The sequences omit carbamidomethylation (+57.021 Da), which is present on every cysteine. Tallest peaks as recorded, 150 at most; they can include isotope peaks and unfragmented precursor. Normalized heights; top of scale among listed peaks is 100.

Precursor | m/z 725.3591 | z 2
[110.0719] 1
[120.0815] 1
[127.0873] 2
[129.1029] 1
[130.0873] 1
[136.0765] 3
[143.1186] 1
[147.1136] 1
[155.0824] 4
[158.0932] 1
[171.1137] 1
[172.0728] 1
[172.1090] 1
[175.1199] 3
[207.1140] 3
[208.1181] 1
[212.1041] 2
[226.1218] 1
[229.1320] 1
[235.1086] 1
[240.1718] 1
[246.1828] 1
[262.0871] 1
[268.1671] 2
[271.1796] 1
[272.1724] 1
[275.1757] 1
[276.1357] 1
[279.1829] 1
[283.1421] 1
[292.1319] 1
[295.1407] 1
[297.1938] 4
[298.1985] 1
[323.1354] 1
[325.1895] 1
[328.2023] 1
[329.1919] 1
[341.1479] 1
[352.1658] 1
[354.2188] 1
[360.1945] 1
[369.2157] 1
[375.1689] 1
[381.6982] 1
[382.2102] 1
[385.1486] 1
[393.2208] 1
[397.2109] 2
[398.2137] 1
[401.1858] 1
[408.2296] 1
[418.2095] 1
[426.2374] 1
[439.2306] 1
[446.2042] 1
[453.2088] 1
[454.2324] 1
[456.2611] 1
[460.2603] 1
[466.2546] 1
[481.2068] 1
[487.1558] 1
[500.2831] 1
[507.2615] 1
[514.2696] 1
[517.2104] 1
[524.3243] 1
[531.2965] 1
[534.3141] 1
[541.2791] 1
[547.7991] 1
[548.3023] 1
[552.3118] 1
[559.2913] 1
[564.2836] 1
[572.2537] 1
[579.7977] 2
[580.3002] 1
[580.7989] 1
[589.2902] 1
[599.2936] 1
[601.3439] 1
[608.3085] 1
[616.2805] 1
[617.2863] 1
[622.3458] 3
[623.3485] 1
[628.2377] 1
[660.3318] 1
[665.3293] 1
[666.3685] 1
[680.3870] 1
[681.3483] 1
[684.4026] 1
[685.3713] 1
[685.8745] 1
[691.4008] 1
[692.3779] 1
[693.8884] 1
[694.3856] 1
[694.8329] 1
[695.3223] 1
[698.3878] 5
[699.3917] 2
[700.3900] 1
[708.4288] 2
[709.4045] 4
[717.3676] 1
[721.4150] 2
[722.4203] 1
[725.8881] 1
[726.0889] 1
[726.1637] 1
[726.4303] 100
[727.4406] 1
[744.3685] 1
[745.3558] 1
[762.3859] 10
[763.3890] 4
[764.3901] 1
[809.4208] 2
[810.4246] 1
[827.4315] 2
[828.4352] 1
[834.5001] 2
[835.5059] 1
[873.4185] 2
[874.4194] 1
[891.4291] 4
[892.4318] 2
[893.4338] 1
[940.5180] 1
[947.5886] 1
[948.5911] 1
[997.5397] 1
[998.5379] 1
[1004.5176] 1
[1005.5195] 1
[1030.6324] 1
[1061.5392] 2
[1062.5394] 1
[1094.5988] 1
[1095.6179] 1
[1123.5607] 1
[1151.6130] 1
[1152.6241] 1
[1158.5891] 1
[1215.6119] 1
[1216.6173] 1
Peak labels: 147.1136 -> y1 +K | 246.1828 -> y2 +V | 393.2208 -> y3 +M(+15.99) | 507.2615 -> y4 +N | 564.2836 -> y5 +G | 665.3293 -> y6 +T | 762.3859 -> y7 +P | 381.6982 -> y7 2+ | 891.4291 -> y8 +E | 1004.5176 -> y9 +I | 1061.5392 -> y10 +G | 1158.5891 -> y11 +P | 579.7977 -> y11 2+ | 1215.6119 -> y12 +G | 608.3085 -> y12 2+ | 235.1086 -> b2 +AY | 292.1319 -> b3 +G | 446.2042 -> b5 +PG | 559.2913 -> b6 +I | 129.1029 -> y1-H2O | 130.0873 -> y1-NH3 | 500.2831 -> y5-CH4SO | 698.3878 -> y7-CH4SO | 744.3685 -> y7-H2O | 745.3558 -> y7-NH3 | 827.4315 -> y8-CH4SO | 873.4185 -> y8-H2O | 940.5180 -> y9-CH4SO | 997.5397 -> y10-CH4SO | 547.7991 -> y11-CH4SO 2+ | 1151.6130 -> y12-CH4SO | 541.2791 -> b6-H2O | 207.1140 -> a2 | 418.2095 -> a5 | 531.2965 -> a6 | 212.1041 -> internal-GPG | 268.1671 -> internal-PGI | 325.1895 -> internal-GPGI | 375.1689 -> internal-YGPG | 397.2109 -> internal-PGIE | 517.2104 -> internal-PTGNM(+15.99) | 616.2805 -> internal-PTGNM(+15.99)V | 136.0765 -> Imm-Y | 208.1181 -> a2 13C | 398.2137 -> internal-PGIE 13C | 548.3023 -> y11-CH4SO 2+ 13C | 580.3002 -> y11 2+ 13C | 580.7989 -> y11 2+ 13C2 | 617.2863 -> internal-PTGNM(+15.99)V 13C | 699.3917 -> y7-CH4SO 13C | 700.3900 -> y7-CH4SO 13C2 | 763.3890 -> y7 13C | 764.3901 -> y7 13C2 | 828.4352 -> y8-CH4SO 13C | 874.4194 -> y8-H2O 13C | 892.4318 -> y8 13C | 893.4338 -> y8 13C2 | 998.5379 -> y10-CH4SO 13C | 1005.5195 -> y9 13C | 1062.5394 -> y10 13C | 1152.6241 -> y12-CH4SO 13C | 1216.6173 -> y12 13C
Suggested sequence: AYGPGIEPTGNM(+15.99)VK
Match confidence: near certain
Theoretical neutral mass: 1448.6970 Da; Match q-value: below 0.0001; From protein: Filamin-A (FLNA, P21333); Species: Homo sapiens; Observed mass: 1448.704 Da; Order not shown by the fragments: A1-Y2

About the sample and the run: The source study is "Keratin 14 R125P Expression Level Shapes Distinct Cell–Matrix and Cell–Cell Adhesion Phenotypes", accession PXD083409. organism=Homo sapiens. Recorded for this sample: material: integrin adhesion complexes from keratinocytes; time: 72 h culture; extract: DTBP-crosslinked integrin adhesion complex isolation, in-gel trypsin digestion. Enzyme used for proteolysis: trypsin. The instrument was Q Exactive HF.